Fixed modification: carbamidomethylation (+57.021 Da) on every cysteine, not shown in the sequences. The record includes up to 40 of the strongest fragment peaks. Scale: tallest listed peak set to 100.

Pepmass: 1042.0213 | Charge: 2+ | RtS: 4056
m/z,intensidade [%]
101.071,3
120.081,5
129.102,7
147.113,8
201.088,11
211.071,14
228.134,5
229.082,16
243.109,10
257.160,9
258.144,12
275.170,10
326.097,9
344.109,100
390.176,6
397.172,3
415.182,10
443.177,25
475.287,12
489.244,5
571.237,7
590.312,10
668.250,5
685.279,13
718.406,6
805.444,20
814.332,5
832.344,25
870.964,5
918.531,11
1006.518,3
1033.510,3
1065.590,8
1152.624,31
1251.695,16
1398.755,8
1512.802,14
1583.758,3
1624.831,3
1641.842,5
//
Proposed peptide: (ac)-DADVQNFVSFISKDSIQK (confidence 0.85)
Mods: acetylation on the N-terminus; Formula: C92H143N23O32; Error: +0.5 ppm; Bonds covered: 15 of 17; Organism: Homo sapiens; Neutral mass: 2082.028 Da; Residues whose order the peaks leave open: D1-A2, S15-I16
Labelled peaks:
- b3+, 344.109
- y10+, 1152.624
- b4+, 443.177
- b7+, 832.344
- y7+, 805.444
- b2+, 229.082
- y11+, 1251.695
- b2-H2O+, 211.071
- y13+, 1512.802
- b6+, 685.279
- y2-NH3+, 258.144
- y4+, 475.287
- y8+, 918.531
- a2+, 201.088
- a4+, 415.182
- y2+, 275.170
- y5+, 590.312
- int(QN), 243.109
- y2-H2O+, 257.160
- b3-H2O+, 326.097
- y9+, 1065.590
- y1+, 147.113
- y12+, 1398.755
- b5+, 571.237
- y1-H2O+, 129.102
- int(QNF), 390.176
- y6+, 718.406
- int(VQ), 228.134
- b7-H2O+, 814.332
- b6-NH3+, 668.250
- int(VQNF), 489.244
- imm(F), 120.081
- parent-NH3++, 1033.510
- imm(Q), 101.071

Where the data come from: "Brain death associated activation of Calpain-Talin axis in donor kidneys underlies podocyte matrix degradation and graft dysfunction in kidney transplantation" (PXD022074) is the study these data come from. The sample was obtained from Homo sapiens. Sample conditions: run type: fraction series; material: kidney cortex biopsy, pooled; fraction: gel slice 18. Cleavage enzyme: trypsin. MS instrument: Q Exactive HF.